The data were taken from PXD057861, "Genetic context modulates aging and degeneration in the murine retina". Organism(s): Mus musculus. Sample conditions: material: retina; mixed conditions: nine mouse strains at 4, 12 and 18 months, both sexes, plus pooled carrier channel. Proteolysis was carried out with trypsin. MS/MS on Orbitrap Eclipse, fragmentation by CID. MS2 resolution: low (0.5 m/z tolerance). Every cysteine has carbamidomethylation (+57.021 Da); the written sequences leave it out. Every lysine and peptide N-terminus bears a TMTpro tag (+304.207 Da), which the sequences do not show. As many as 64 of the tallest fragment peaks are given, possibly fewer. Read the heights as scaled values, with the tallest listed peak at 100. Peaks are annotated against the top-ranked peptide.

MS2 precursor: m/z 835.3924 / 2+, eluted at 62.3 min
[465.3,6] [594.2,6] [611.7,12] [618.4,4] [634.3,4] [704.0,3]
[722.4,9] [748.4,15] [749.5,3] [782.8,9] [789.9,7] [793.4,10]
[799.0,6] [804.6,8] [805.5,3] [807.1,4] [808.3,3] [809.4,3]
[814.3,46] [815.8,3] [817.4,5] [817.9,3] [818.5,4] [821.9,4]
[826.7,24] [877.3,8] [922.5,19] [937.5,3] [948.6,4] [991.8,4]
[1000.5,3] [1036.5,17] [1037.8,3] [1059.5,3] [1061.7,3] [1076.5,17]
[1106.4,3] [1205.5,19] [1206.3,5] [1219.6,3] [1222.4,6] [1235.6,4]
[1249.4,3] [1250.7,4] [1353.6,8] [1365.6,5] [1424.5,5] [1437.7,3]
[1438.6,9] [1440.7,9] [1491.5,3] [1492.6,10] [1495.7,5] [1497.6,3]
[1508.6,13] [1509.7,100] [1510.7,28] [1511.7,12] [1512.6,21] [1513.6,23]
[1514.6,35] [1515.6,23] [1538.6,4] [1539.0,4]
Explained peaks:
* 634.3 = y5
* 748.4 = y6
* 877.3 = y7
* 948.6 = y8
* 1076.5 = y9
* 1205.5 = y10
* 465.3 = b1
* 722.4 = b3
* 793.4 = b4
* 922.5 = b5
* 1036.5 = b6
* 1353.6 = b8
* 1424.5 = b9
* 1495.7 = b10
* 1059.5 = y9-NH3
* 826.7 = p-H2O²⁺
* 749.5 = y6 isotope
Likeliest peptide: CEQAENWMAAR
P(correct): 99%
Formula: C63[13C]7H109N19[15N]2O22S2 | Calculated monoisotopic mass: 1668.7673 Da | Mass error: +1.8 ppm | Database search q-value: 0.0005 | Species: Mus musculus